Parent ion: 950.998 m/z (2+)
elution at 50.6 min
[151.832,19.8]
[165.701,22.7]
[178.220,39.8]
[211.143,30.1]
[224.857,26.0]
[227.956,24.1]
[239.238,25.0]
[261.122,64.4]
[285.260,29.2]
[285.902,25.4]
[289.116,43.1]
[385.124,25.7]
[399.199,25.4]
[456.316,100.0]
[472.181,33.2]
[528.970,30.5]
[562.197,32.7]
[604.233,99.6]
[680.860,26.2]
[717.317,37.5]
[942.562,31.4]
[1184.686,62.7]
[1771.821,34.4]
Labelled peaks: y_4 (456.316) | y_9 (942.562) | y_11 (1184.686) | b_2 (289.116) | b_5 (604.233) | b_6 (717.317) | b_4-18 (472.181) | a_2 (261.122) | int PL (211.143)
Candidates:
* [+26.0157]-DFSNNILETIGNTPLVK	possible
Precursor neutral mass: 1899.981 Da

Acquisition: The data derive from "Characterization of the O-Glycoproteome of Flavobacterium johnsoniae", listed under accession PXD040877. The sample analysed here came from Flavobacterium johnsoniae UW101. Recorded for this sample: strain: UW101; material: soluble fraction; extract: SDS-PAGE gel bands, trypsin digest. Cleavage enzyme: trypsin. Instrument: Orbitrap Fusion Lumos.